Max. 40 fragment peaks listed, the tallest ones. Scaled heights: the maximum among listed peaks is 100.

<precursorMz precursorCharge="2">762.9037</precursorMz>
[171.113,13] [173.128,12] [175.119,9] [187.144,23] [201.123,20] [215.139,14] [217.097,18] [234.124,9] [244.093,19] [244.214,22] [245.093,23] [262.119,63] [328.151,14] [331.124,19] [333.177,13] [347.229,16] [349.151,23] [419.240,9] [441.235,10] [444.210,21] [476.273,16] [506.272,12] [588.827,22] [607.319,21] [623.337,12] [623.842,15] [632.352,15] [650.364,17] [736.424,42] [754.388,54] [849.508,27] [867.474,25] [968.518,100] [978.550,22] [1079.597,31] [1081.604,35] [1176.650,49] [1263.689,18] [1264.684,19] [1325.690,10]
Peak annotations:
ion	m/z
y1	175.119
y3	419.240
y4	506.272
y5	607.319
y6	754.388
y7	867.474
y8	968.518
y9	1081.604
b2	201.123
b4	444.210
a2	173.128
internal-SDQ	331.124
Candidate sequences:
1. LSDQITLFTSPFR, probability 99%
Elemental formula: C70H109N17O21 | Calculated mass: 1523.7984 Da | Precursor error: -3.6 ppm | Share of listed intensity explained: 36% | Bonds covered: 9 of 12 | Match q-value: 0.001 | Order not shown by the fragments: L1-S2, D3-Q4, P11-F12
Probable co-eluting peptide: FNSPTEIFLETVK (2+), giving b2 262.119, y3 347.229, b3 349.151, y4 476.273, y6 736.424, y7 849.508, y8 978.550, y9 1079.597, y10 1176.650, y11 1263.689

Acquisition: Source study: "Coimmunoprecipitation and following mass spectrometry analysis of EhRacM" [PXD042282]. The sample comes from Entamoeba histolytica HM-1:IMSS. The sample: strain: HM-1:IMSS; material: trophozoites; genotype: HA-EhRacM overexpression; treatment: DSP crosslinking; medium: BIS medium; extract: anti-HA co-immunoprecipitation eluate. For digestion, trypsin was used. MS used: Orbitrap Fusion Lumos.